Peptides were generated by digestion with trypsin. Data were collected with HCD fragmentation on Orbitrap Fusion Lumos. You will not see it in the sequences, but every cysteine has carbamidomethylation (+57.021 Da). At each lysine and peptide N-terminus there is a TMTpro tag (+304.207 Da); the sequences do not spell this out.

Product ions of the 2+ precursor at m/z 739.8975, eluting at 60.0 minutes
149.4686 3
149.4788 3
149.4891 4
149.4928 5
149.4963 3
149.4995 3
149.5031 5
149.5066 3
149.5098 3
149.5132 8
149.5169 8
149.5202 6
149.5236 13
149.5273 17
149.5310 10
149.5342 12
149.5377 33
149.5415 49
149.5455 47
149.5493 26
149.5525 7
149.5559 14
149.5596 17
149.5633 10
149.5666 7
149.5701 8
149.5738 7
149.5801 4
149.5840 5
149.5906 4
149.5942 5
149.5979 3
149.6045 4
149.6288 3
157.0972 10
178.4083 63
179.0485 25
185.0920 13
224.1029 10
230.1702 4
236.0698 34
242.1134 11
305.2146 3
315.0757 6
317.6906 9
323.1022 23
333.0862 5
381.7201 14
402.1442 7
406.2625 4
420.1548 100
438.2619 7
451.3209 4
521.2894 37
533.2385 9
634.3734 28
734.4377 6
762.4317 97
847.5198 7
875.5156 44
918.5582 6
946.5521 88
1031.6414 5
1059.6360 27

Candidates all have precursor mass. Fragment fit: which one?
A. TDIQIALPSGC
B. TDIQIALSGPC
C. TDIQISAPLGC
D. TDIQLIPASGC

A, peptide TDIQIALPSGC.

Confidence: firm, 99%
Ion assignments: 157.0972 int PS-CO, 179.0485 y1, 185.0920 int PS, 224.1029 int PSG-H2O, 236.0698 y2, 242.1134 int PSG, 305.2146 tag ion, 323.1022 y3, 402.1442 y4-H2O, 406.2625 b1, 420.1548 y4, 521.2894 b2, 533.2385 y5, 634.3734 b3, 734.4377 a4, 762.4317 b4, 847.5198 a5, 875.5156 b5, 918.5582 a6, 946.5521 b6, 1031.6414 a7, 1059.6360 b7